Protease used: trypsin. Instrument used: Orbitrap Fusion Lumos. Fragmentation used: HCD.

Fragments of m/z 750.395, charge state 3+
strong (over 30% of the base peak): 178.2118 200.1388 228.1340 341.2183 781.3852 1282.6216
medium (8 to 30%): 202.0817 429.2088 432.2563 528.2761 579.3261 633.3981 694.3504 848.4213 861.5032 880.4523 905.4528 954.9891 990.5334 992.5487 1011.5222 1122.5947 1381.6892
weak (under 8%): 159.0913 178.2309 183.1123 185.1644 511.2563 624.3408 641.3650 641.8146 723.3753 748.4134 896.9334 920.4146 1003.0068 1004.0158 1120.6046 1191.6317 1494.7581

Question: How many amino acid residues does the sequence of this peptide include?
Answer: 19 residues in total.

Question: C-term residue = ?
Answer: R (arginine).

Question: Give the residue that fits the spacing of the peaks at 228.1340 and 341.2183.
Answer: A gap of 113.0843 fits leucine or isoleucine (L/I), residue mass 113.0841.

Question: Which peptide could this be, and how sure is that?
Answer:
- NILVNSNLVC[+57.0215]K[+114.0429]VSDFGLSR, 0.99

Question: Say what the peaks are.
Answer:
- y4+, 432.2563
- y5+, 579.3261
- y6+, 694.3504
- y7+, 781.3852
- y8+, 880.4523
- y9+, 1122.5947
- y10+, 1282.6216
- y10++, 641.8146
- y11+, 1381.6892
- y12+, 1494.7581
- y14++, 848.4213
- y15++, 905.4528
- y16++, 954.9891
- y17++, 1011.5222
- b2+, 228.1340
- b3+, 341.2183
- b6+, 641.3650
- y15-NH3++, 896.9334
- y17-NH3++, 1003.0068
- b6-NH3+, 624.3408
- a2+, 200.1388
- internal NS, 202.0817
- internal NSNL, 429.2088

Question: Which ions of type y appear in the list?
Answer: y4, y5, y6, y7, y8, y9, y10, y11, y12, y14, y15, y16 and y17.

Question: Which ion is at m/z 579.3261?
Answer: The ion at m/z 579.3261 is y5+, corresponding to the last 5 residues (FGLSR), charge 1+.

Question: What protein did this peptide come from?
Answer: Ephrin type-A receptor 6 (EPHA6, Q9UF33), residues 803 to 821; number of other genes with the same peptide: 6.